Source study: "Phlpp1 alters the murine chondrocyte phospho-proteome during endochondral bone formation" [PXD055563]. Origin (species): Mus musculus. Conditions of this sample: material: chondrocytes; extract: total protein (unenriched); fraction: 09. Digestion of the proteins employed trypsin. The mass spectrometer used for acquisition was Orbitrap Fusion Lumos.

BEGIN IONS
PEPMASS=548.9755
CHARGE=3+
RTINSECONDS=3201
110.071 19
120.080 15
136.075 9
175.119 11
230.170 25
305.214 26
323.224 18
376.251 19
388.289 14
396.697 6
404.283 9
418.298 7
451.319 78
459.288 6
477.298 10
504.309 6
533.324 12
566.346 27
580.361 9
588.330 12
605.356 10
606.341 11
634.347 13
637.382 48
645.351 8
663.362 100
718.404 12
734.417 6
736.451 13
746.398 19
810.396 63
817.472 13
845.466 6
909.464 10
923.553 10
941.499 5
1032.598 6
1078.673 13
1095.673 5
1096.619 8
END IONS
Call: [+304.2071]-ATEGM[+15.9949]VVADK[+304.2071], 0.99
Molecular formula: C58[13C]14H123N13[15N]4O23S | Precursor error: -0.2 ppm | Share of listed intensity explained: 64% | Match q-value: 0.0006 | Protein match: Proteasome subunit beta type-7 (Psmb7, P70195) | Position in protein: 63-72 | Organism: Mus musculus | Residues whose order the peaks leave open: none
Matched peaks:
m/z 305.214: intact tag
m/z 376.251: b1
m/z 451.319: y1
m/z 459.288: b2-H2O
m/z 477.298: b2
m/z 566.346: y2
m/z 588.330: b3-H2O
m/z 606.341: b3
m/z 637.382: y3
m/z 645.351: b4-H2O
m/z 663.362: b4
m/z 736.451: y4
m/z 746.398: b5-CH4SO
m/z 810.396: b5
m/z 845.466: b6-CH4SO
m/z 909.464: b6